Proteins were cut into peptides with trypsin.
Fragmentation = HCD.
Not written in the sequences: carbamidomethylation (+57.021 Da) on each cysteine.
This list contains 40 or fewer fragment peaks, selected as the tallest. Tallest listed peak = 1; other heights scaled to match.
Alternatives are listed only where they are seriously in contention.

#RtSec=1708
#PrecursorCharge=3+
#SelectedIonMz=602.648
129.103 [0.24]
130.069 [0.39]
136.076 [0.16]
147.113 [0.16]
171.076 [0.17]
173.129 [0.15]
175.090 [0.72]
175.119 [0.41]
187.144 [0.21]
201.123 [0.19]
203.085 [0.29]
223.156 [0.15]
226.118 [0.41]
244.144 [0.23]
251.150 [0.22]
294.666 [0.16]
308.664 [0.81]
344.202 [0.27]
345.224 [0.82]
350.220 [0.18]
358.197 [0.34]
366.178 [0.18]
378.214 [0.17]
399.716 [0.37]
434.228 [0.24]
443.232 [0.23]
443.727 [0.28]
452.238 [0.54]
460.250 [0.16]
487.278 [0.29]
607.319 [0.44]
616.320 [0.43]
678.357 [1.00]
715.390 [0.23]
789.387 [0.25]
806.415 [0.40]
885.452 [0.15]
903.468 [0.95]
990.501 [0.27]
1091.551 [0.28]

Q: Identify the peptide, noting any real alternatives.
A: HLVHEVTSPQAFDGLR (99%)

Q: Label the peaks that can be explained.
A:
173.129  internal-VT-CO
175.119  y1
201.123  internal-VT
223.156  a2
226.118  internal-PQ
244.144  b4++
251.150  b2
308.664  b5++
345.224  y3
350.220  b3
358.197  b6++
366.178  internal-VHE
399.716  b7-H2O++
443.727  y8-NH3++
452.238  b8++
460.250  y4
487.278  b4
607.319  y5
616.320  b5
678.357  y6
715.390  b6
789.387  y7-NH3
806.415  y7
885.452  b8-H2O
903.468  b8
990.501  y9
1091.551  y10

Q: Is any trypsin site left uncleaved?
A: None present.

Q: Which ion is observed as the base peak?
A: At m/z 678.357 the ion is y6, which denotes the last 6 residues (AFDGLR), charge 1+.

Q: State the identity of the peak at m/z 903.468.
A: The peak at m/z 903.468 is the ion b8, which here means the first 8 residues (HLVHEVTS), charge 1+.

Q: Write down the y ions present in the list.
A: y1, y3, y4, y5, y6, y7, y9 and y10.